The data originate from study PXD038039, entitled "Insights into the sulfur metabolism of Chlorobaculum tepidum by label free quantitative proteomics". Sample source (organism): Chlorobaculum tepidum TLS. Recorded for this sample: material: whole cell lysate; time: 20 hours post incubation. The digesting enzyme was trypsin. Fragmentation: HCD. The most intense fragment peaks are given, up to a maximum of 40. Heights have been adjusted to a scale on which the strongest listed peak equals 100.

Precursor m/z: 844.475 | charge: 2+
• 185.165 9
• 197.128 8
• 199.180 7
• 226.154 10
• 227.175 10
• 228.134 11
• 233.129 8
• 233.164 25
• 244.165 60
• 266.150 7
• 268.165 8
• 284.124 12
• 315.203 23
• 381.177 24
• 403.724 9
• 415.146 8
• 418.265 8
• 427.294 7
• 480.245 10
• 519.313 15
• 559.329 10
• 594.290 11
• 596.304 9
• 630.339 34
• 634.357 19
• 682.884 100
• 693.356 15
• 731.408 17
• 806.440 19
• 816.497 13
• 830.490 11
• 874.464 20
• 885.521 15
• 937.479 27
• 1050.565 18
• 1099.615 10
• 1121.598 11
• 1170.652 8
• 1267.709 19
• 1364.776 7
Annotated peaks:
244.165,y2
315.203,y3
559.329,y5
885.521,y8
1099.615,y10
1170.652,y11
1267.709,y12
634.357,y12++
682.884,y13++
226.154,y2-H2O
197.128,a2
266.150,internal-PPA
284.124,internal-PAD
381.177,internal-PPAD
480.245,internal-PPADV
594.290,internal-PPADVN
596.304,internal-PADVNV
Best match: (-17.03)-QIVPPADVNVIMIAPK 99%
Modified residues: cyclisation to pyroglutamate on the N-terminus
Intensity explained: 53%
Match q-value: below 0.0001
Order not fixed by the main ion series: Q1-V3, D7-V8, N9-I11, M12-I13, P15-K16